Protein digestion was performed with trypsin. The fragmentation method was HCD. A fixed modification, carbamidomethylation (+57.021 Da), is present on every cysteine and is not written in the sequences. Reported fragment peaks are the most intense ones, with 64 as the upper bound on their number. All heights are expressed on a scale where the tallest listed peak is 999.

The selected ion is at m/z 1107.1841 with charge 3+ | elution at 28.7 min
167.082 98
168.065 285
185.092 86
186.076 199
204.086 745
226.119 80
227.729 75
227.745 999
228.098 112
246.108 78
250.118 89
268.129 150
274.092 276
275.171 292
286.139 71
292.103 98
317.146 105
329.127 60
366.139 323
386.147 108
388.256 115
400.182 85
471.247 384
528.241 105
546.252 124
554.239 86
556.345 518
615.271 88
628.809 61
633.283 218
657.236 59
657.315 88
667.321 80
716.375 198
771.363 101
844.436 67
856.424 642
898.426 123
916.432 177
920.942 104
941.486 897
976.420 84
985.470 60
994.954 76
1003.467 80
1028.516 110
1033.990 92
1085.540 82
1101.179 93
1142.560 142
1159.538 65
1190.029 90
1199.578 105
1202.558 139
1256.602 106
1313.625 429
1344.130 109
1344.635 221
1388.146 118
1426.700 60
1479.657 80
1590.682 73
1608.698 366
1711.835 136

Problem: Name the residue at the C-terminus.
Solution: The residue is lysine (K).

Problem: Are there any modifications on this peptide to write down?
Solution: Negative.

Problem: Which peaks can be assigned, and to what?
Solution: 275.17 y3; 388.26 y4; 556.35 y6; 716.38 y7; 844.44 y9; 941.49 y10; 471.25 y10 2+; 1028.52 y11; 1085.54 y12; 1142.56 y13; 1199.58 y14; 1256.60 y15; 628.81 y15 2+; 1313.63 y16; 657.32 y16 2+; 1426.70 y17; 1711.84 y20; 856.42 y20 2+; 920.94 y21 2+; 1202.56 y28 2+; 1344.13 y31 2+; 246.11 b3; 317.15 b4; 546.25 b6; 633.28 b7; 916.43 b10; 1003.47 b11; 1479.66 b17; 1608.70 b18; 228.10 b3-H2O; 400.18 b5-H2O; 528.24 b6-H2O; 615.27 b7-H2O; 898.43 b10-H2O; 1590.68 b18-H2O; 1101.18 p-H2O 3+; 167.08 internal SP-H2O; 185.09 internal SP; 226.12 internal PGA; 268.13 internal PST-H2O; 286.14 internal PST; 329.13 internal ACP; 386.15 internal PGAC; 554.24 internal PGACPA; 1344.64 y31 2+ isotope

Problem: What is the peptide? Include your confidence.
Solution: SSAATQSPSVSSSSSGAEPSTLGGGGGSPGACPALGAK
Confidence: 99%

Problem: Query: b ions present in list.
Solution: b3, b4, b6, b7, b10, b11, b17 and b18.

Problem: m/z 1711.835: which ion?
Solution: m/z: 1711.835 | Ion: y20 | Description: the last 20 residues (PSTLGGGGGSPGACPALGAK), charge 1+